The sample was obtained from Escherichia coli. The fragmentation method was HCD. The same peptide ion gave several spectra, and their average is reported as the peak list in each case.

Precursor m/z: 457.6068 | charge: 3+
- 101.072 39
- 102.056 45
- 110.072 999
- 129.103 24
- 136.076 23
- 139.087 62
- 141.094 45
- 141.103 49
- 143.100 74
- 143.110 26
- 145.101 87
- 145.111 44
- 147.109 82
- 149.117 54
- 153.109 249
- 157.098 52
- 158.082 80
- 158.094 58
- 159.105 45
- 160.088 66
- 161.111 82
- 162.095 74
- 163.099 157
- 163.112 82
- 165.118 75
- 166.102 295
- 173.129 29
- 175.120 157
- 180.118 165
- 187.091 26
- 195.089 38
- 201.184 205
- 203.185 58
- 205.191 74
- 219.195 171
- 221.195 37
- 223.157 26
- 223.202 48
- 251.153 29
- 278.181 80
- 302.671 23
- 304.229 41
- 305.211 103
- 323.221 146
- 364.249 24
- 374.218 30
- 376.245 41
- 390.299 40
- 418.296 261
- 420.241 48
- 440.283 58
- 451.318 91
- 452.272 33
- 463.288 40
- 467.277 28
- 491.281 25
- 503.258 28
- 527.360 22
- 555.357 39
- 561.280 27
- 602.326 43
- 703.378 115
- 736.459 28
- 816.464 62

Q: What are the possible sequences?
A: (+304.21)-LHLTVEQAR 0.99

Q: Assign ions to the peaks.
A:
101.072,imm(Q)
102.056,imm(E)
110.072,imm(H)
158.094,y1-NH3
175.120,y1
278.181,b2^2+
305.211,whole tag
374.218,y3
376.245,b4-H2O^2+
390.299,a1
418.296,b1
503.258,y4
527.360,a2
555.357,b2
602.326,y5
703.378,y6
816.464,y7

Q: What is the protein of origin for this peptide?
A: Nucleoside diphosphate kinase (ndk, P0A763), residues 40 to 48.